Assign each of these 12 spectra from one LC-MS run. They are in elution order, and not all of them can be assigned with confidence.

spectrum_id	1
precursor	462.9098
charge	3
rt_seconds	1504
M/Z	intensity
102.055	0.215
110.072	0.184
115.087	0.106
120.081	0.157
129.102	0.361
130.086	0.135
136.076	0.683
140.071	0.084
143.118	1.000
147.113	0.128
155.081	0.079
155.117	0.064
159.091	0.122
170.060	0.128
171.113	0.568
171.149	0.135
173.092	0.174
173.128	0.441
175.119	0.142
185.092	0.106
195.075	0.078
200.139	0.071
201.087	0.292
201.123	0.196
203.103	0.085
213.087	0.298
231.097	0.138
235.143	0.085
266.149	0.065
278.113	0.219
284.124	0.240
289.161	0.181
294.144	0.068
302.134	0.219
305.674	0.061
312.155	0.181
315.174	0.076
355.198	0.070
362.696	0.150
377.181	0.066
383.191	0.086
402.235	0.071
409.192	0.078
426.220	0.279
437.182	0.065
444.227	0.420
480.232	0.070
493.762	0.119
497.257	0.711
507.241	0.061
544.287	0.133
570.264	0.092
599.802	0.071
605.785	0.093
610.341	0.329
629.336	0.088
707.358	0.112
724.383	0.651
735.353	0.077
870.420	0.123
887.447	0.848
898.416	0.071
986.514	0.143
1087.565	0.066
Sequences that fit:
1) VAETVYNIAH[Carbamidomethyl]GR, 40%
Measured neutral mass: 1385.708 Da
Explained peaks: 175.12 -> y1+; 426.22 -> y3+; 497.26 -> y4+; 610.34 -> y5+; 305.67 -> y5++; 724.38 -> y6+; 362.70 -> y6++; 887.45 -> y7+; 444.23 -> y7++; 986.51 -> y8+; 493.76 -> y8++; 1087.57 -> y9+; 544.29 -> y9++; 171.11 -> b2+; 409.19 -> y3-NH3+; 480.23 -> y4-NH3+; 707.36 -> y6-NH3+; 870.42 -> y7-NH3+; 599.80 -> y10-H2O++; 383.19 -> b4-H2O+; 143.12 -> a2+; 173.09 -> int AE-CO; 173.13 -> int TV-CO; 201.09 -> int AE; 201.12 -> int TV; 203.10 -> int ET-CO; 213.09 -> int ET-H2O; 231.10 -> int ET; 278.11 -> int YN; 284.12 -> int AET-H2O; 302.13 -> int AET; 377.18 -> int VYN; 102.06 -> immonium E; 110.07 -> immonium H; 136.08 -> immonium Y

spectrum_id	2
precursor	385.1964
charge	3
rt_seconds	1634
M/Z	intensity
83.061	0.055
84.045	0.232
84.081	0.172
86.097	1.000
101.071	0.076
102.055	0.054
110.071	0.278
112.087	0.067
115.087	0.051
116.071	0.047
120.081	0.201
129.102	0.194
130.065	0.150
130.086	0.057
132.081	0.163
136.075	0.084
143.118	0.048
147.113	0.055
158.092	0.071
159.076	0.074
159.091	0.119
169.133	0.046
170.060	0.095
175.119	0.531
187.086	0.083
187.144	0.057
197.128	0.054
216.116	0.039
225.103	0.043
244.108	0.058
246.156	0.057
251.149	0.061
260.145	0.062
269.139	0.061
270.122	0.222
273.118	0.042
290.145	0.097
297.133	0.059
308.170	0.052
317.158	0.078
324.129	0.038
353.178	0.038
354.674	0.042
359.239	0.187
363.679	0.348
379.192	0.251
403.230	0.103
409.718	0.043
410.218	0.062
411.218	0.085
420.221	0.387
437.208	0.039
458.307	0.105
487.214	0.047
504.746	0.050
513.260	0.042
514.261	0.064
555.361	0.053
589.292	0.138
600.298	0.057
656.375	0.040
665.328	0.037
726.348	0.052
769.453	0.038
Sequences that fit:
1) QWLHE[Carbamidomethyl]IDR, 65%
2) QWLH[Carbamidomethyl]EIDR, 10%
These differ only in where the modification sits.
Measured neutral mass: 1152.567 Da
Explained peaks (best match): 175.12 -> y1+; 290.15 -> y2+; 403.23 -> y3+; 589.29 -> y4+; 726.35 -> y5+; 363.68 -> y5++; 420.22 -> y6++; 513.26 -> y7++; 158.09 -> y1-NH3+; 273.12 -> y2-NH3+; 354.67 -> y5-H2O++; 411.22 -> y6-H2O++; 504.75 -> y7-NH3++; 297.13 -> b2-H2O+; 410.22 -> b3-H2O+; 101.07 -> a1+; 379.19 -> parent-H2O+++; 251.15 -> int LH; 324.13 -> int HE[Carbamidomethyl]; 84.05 -> immonium Q-NH3; 86.10 -> immonium L/I; 110.07 -> immonium H; 112.09 -> immonium R-NH3; 159.09 -> immonium W

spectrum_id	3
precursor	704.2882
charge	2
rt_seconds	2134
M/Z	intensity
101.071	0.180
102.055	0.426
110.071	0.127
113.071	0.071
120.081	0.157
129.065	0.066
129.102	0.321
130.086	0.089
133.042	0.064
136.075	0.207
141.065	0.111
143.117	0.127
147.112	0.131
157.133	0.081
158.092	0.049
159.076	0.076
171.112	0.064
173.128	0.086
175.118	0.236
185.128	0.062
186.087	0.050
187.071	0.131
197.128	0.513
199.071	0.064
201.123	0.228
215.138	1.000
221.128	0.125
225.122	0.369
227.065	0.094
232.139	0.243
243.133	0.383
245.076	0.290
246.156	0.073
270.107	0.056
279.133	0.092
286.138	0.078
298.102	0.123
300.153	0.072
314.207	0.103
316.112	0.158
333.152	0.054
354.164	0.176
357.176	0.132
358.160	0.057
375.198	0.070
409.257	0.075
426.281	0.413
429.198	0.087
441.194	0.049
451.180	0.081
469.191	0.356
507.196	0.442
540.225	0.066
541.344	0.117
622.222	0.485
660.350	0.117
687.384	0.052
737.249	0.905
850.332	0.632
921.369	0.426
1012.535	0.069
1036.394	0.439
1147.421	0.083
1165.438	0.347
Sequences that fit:
1) ELEDALDDC[Carbamidomethyl]D[Carbamidomethyl]R, 75%
Measured neutral mass: 1406.562 Da
Explained peaks: 175.12 -> y1+; 507.20 -> y3+; 622.22 -> y4+; 737.25 -> y5+; 850.33 -> y6+; 921.37 -> y7+; 1036.39 -> y8+; 1165.44 -> y9+; 243.13 -> b2+; 158.09 -> y1-NH3+; 1147.42 -> y9-H2O+; 225.12 -> b2-H2O+; 354.16 -> b3-H2O+; 469.19 -> b4-H2O+; 540.23 -> b5-H2O+; 102.06 -> a1+; 215.14 -> a2+; 157.13 -> int AL-CO; 159.08 -> int DA-CO; 185.13 -> int AL; 187.07 -> int DA; 227.07 -> int ED-H2O; 245.08 -> int ED; 298.10 -> int EDA-H2O; 300.15 -> int DAL; 316.11 -> int EDA; 358.16 -> int LED; 429.20 -> int LEDA; 133.04 -> immonium C(cam)

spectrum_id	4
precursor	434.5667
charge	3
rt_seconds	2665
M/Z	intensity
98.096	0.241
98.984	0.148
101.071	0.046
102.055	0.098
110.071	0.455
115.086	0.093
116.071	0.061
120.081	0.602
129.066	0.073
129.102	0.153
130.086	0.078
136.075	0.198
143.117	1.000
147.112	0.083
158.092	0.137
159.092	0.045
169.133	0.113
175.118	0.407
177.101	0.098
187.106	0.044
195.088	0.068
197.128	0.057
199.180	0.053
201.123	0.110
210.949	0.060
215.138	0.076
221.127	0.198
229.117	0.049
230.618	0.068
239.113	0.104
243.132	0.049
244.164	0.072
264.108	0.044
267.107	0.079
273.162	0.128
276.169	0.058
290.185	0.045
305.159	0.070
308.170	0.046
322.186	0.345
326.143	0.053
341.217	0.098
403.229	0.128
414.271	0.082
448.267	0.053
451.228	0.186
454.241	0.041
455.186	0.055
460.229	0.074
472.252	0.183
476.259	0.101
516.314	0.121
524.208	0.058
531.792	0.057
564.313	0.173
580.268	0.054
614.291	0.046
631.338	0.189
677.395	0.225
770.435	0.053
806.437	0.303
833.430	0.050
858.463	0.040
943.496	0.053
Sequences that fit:
1) [Carbamidomethyl]-LSTHELLEFR, 65%
Measured neutral mass: 1300.678 Da
Explained peaks: 175.12 -> y1+; 322.19 -> y2+; 451.23 -> y3+; 564.31 -> y4+; 677.40 -> y5+; 806.44 -> y6+; 943.50 -> y7+; 472.25 -> y7++; 158.09 -> y1-NH3+; 305.16 -> y2-NH3+; 143.12 -> a1+; 215.14 -> int EL-CO; 239.11 -> int TH; 243.13 -> int EL; 267.11 -> int HE; 326.14 -> int STH; 455.19 -> int STHE; 102.06 -> immonium E; 110.07 -> immonium H; 120.08 -> immonium F

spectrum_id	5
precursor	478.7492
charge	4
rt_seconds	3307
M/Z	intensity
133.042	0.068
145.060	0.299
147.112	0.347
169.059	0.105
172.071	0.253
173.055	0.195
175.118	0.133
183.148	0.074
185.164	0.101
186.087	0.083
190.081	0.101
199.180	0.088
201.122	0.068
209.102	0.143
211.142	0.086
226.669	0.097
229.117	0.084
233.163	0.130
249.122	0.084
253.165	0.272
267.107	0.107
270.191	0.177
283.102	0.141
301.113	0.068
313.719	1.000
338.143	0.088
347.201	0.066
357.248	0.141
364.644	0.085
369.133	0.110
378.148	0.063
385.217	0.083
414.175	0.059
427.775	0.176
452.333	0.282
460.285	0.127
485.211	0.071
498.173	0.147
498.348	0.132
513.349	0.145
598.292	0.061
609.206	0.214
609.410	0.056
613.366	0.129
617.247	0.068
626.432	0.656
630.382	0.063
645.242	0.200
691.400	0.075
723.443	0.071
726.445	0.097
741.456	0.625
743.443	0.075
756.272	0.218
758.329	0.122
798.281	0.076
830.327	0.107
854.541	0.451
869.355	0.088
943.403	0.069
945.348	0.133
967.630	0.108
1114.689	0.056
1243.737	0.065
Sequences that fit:
1) N[Deamidated]GQC[Carbamidomethyl]AHEFILDLRPLK, 90%
2) NGQ[Deamidated]C[Carbamidomethyl]AHEFILDLRPLK, 10%
These differ only in where the modification sits.
Modifications: deamidation on N1 and carbamidomethylation on C4 | Molecular formula: C84H134N24O25S | Monoisotopic mass: 1910.9673 Da | Measured neutral mass: 1910.968 Da
Explained peaks (best match): 147.11 -> y1+; 357.25 -> y3+; 513.35 -> y4+; 626.43 -> y5+; 313.72 -> y5++; 741.46 -> y6+; 854.54 -> y7+; 427.78 -> y7++; 967.63 -> y8+; 1114.69 -> y9+; 1243.74 -> y10+; 173.06 -> b2+; 301.11 -> b3+; 798.28 -> b7+; 945.35 -> b8+; 609.41 -> y5-NH3+; 723.44 -> y6-H2O+; 613.37 -> y10-H2O++; 283.10 -> b3-H2O+; 145.06 -> a2+; 183.15 -> int PL-CO; 186.09 -> int GQ; 201.12 -> int LD-CO; 209.10 -> int AH; 211.14 -> int PL; 229.12 -> int LD; 267.11 -> int HE; 270.19 -> int LR; 338.14 -> int AHE; 369.13 -> int C[Carbamidomethyl]AH; 385.22 -> int DLR; 414.18 -> int HEF; 485.21 -> int AHEF; 498.17 -> int C[Carbamidomethyl]AHE; 133.04 -> immonium C(cam)

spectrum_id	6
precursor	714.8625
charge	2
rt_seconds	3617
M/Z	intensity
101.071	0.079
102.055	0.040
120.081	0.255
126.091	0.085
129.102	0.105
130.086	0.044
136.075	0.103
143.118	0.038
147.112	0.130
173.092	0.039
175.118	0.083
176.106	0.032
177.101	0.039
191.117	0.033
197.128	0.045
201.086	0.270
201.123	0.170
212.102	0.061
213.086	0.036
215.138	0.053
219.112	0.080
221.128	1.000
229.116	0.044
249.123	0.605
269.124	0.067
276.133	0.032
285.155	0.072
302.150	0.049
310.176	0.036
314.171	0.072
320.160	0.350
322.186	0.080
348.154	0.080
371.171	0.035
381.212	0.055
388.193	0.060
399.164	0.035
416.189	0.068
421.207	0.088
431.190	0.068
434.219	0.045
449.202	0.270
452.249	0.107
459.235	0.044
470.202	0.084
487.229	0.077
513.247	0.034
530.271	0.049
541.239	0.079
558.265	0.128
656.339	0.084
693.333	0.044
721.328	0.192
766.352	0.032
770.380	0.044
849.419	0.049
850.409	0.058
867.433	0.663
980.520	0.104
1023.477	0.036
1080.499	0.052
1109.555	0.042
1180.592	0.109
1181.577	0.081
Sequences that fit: unassigned
Measured neutral mass: 1427.710 Da

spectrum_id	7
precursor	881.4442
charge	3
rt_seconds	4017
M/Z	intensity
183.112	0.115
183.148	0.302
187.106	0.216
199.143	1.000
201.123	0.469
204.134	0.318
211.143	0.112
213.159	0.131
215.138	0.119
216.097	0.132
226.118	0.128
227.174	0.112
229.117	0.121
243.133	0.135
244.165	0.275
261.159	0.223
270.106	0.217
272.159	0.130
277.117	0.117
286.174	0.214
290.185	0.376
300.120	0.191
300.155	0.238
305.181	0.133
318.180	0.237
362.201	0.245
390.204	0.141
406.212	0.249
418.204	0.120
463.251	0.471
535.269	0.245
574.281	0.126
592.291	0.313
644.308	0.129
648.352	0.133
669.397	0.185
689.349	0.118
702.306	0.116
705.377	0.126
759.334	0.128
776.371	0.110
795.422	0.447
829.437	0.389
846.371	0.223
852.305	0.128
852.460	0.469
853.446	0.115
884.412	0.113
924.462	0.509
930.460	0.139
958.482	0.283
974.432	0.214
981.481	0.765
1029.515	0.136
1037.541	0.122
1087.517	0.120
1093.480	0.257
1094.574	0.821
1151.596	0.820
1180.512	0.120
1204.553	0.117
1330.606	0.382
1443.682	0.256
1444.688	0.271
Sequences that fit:
1) VVSTEQGKEFADSLGIEFLETSAK[Carbamidomethyl], 30%
Measured neutral mass: 2641.311 Da
Explained peaks: 204.13 -> y1+; 362.20 -> y3+; 463.25 -> y4+; 592.29 -> y5+; 705.38 -> y6+; 981.48 -> y8+; 1094.57 -> y9+; 1151.60 -> y10+; 199.14 -> b2+; 286.17 -> b3+; 829.44 -> b8+; 958.48 -> b9+; 187.11 -> y1-NH3+; 574.28 -> y5-H2O+; 406.21 -> b8-H2O++; 183.11 -> int SL-H2O; 201.12 -> int SL; 215.14 -> int IE-CO; 243.13 -> int IE; 261.16 -> int FL; 277.12 -> int EF; 300.16 -> int GIE; 390.20 -> int IEF

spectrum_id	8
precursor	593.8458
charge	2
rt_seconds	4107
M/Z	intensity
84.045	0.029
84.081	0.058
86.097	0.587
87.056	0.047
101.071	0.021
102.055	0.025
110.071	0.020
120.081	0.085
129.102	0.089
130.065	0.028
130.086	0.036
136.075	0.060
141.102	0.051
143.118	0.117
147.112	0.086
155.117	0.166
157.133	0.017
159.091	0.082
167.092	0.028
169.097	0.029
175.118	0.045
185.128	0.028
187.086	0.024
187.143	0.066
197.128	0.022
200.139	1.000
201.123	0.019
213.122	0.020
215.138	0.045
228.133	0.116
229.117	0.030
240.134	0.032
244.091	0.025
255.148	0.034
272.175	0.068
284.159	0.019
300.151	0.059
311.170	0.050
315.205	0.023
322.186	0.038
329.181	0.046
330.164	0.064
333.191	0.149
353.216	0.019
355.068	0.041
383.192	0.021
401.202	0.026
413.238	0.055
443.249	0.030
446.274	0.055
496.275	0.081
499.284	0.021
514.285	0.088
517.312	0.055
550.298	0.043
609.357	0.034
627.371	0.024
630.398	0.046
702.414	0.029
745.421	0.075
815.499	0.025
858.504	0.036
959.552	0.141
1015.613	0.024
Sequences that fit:
1) [Carbamidomethyl]-GITIDIALWK, 70%
Measured neutral mass: 1185.677 Da
Explained peaks: 147.11 -> y1+; 333.19 -> y2+; 446.27 -> y3+; 517.31 -> y4+; 630.40 -> y5+; 745.42 -> y6+; 858.50 -> y7+; 959.55 -> y8+; 228.13 -> b2+; 329.18 -> b3+; 129.10 -> y1-H2O+; 130.09 -> y1-NH3+; 311.17 -> b3-H2O+; 87.06 -> a1+; 200.14 -> a2+; 157.13 -> int IA-CO; 185.13 -> int IA; 187.14 -> int IT-CO; 197.13 -> int IT-H2O; 201.12 -> int ID-CO; 215.14 -> int IT; 229.12 -> int ID; 300.15 -> int DIA; 330.16 -> int TID; 413.24 -> int IDIA; 443.25 -> int ITID; 84.08 -> immonium K-NH3; 86.10 -> immonium L/I; 159.09 -> immonium W

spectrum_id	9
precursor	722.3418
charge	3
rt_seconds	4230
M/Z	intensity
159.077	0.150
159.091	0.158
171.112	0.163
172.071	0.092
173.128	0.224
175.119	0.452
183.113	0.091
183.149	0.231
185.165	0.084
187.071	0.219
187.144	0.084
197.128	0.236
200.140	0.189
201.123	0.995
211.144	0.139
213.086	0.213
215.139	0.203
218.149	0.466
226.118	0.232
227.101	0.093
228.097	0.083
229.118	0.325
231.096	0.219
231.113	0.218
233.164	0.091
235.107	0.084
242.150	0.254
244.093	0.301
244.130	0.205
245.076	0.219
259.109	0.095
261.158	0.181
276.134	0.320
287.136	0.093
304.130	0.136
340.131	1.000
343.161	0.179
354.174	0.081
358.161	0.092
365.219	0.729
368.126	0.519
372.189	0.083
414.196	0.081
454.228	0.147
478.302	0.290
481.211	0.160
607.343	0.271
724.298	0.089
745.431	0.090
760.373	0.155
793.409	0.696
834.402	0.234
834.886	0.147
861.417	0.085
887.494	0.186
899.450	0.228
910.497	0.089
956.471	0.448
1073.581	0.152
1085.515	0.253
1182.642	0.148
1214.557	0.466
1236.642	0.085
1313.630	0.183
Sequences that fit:
1) [Carbamidomethyl]-M[Oxidation]YIQDKVEEYADEIFAK, 75%
Measured neutral mass: 2164.004 Da
Explained peaks: 218.15 -> y2+; 365.22 -> y3+; 183.11 -> y3++; 478.30 -> y4+; 607.34 -> y5+; 793.41 -> y7+; 956.47 -> y8+; 1085.52 -> y9+; 1214.56 -> y10+; 1313.63 -> y11+; 899.45 -> y15++; 368.13 -> b2+; 481.21 -> b3+; 724.30 -> b5+; 200.14 -> y2-H2O+; 201.12 -> y2-NH3+; 304.13 -> b2-CH4SO+; 340.13 -> a2+; 159.08 -> int AD-CO; 187.07 -> int AD; 229.12 -> int VE; 233.16 -> int IF-CO; 235.11 -> int YA; 242.15 -> int IQ; 244.09 -> int QD; 244.13 -> int DK; 245.08 -> int DE; 261.16 -> int IF; 358.16 -> int VEE; 372.19 -> int QDK

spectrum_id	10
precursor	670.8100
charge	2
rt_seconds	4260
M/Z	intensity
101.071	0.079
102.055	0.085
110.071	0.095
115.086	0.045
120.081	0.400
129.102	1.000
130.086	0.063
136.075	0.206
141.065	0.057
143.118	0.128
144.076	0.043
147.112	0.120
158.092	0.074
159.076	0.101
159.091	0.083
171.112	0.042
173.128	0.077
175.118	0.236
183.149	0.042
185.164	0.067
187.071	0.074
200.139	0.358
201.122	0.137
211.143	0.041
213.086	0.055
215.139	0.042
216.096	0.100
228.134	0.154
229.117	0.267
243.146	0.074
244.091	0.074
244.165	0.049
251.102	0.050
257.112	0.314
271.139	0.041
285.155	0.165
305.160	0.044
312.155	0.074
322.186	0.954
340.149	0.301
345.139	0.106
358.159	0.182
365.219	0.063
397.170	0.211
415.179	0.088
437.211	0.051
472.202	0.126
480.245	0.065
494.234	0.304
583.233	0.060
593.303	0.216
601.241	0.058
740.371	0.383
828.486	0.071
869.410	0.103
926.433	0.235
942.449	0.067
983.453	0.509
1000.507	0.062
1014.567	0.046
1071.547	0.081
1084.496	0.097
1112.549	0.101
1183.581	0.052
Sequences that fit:
1) [Formyl]-DITGGEFVGDFR, 90%
Modifications: formylation on the N-terminus | Molecular formula: C59H85N15O21 | Monoisotopic mass: 1339.6044 Da | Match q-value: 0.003 | Measured neutral mass: 1339.605 Da
Explained peaks: 175.12 -> y1+; 322.19 -> y2+; 437.21 -> y3+; 494.23 -> y4+; 593.30 -> y5+; 740.37 -> y6+; 869.41 -> y7+; 926.43 -> y8+; 983.45 -> y9+; 1084.50 -> y10+; 257.11 -> b2+; 358.16 -> b3+; 415.18 -> b4+; 472.20 -> b5+; 601.24 -> b6+; 158.09 -> y1-NH3+; 305.16 -> y2-NH3+; 340.15 -> b3-H2O+; 397.17 -> b4-H2O+; 583.23 -> b6-H2O+; 229.12 -> a2+; 141.07 -> int TG-H2O; 159.08 -> int TG; 187.07 -> int GE; 215.14 -> int IT; 216.10 -> int TGG; 244.09 -> int GGE; 345.14 -> int TGGE; 102.06 -> immonium E; 120.08 -> immonium F

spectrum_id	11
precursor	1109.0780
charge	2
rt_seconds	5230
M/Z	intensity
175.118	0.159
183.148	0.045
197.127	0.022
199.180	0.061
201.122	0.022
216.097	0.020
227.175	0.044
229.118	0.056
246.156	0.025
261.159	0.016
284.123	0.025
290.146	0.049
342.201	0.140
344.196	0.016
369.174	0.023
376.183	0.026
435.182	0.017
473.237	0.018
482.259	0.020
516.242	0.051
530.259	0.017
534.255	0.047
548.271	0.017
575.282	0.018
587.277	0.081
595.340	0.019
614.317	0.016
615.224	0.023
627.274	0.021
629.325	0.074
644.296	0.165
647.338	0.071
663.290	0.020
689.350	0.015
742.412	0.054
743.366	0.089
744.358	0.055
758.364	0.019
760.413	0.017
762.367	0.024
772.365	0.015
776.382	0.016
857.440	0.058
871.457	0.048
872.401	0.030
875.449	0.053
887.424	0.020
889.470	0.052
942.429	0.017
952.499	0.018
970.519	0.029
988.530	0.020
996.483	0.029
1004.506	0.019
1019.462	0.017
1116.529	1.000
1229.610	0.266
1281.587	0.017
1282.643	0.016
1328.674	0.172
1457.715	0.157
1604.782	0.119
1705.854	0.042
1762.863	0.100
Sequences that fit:
1) LIDLGTFEVIPFEVPAE[Carbamidomethyl]DR, 60%
Measured neutral mass: 2216.141 Da
Explained peaks: 175.12 -> y1+; 290.15 -> y2+; 644.30 -> y5+; 743.37 -> y6+; 872.40 -> y7+; 1019.46 -> y8+; 1116.53 -> y9+; 1229.61 -> y10+; 1328.67 -> y11+; 1457.72 -> y12+; 1604.78 -> y13+; 1705.85 -> y14+; 1762.86 -> y15+; 227.18 -> b2+; 342.20 -> b3+; 760.41 -> b7+; 889.47 -> b8+; 988.53 -> b9+; 627.27 -> y5-NH3+; 595.34 -> b6-H2O+; 742.41 -> b7-H2O+; 871.46 -> b8-H2O+; 970.52 -> b9-H2O+; 199.18 -> a2+; 197.13 -> int VP; 201.12 -> int ID-CO; 229.12 -> int ID; 376.18 -> int FEV; 435.18 -> int GTFE; 473.24 -> int PFEV

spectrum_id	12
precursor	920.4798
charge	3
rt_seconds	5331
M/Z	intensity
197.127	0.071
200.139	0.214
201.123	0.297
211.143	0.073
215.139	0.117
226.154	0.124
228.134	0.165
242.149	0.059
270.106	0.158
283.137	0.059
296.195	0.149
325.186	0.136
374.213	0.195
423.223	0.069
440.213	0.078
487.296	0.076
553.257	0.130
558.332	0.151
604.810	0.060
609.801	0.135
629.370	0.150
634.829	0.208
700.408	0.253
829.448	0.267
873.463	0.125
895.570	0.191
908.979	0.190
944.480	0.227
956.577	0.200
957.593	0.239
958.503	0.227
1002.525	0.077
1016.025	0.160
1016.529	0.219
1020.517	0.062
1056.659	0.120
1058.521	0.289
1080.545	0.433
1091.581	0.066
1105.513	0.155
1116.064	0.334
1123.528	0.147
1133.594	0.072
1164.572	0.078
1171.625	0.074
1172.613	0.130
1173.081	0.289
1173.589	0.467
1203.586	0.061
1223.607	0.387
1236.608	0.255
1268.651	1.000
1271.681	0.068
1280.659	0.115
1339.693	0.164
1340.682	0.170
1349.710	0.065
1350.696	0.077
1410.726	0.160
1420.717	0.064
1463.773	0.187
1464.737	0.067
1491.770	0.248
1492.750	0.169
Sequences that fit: none found
Measured neutral mass: 2758.418 Da

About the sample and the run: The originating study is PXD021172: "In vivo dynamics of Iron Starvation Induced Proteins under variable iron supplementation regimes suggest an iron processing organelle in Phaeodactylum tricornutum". Sample from Phaeodactylum tricornutum. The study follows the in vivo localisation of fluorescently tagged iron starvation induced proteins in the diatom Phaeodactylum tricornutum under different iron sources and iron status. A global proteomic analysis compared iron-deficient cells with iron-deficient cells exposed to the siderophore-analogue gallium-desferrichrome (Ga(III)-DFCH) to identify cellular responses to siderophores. The sample: material: cells. Proteins were cut into peptides with trypsin. Measurements were performed with Q Exactive Plus as the instrument.